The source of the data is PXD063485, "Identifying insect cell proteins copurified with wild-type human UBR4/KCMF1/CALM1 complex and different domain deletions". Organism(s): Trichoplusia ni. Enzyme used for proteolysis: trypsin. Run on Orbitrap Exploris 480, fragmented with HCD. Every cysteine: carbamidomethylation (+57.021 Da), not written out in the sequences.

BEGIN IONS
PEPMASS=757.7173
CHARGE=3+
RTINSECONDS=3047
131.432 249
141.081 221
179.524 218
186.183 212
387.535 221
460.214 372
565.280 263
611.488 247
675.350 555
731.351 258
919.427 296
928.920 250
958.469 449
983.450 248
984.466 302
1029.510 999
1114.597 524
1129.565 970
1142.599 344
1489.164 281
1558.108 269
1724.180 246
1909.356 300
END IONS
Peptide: EREFLPGEAIPIHIDEYDK (prob. 0.90)
Calculated monoisotopic mass: 2270.1219 Da
Mass error: +3.6 ppm
Taxon: Trichoplusia ni
Fragment matches:
460.214  y7++
565.280  y9++
675.350  b5
919.427  y7
958.469  b8
1029.510  b9
1114.597  a10
1129.565  y9
1142.599  b10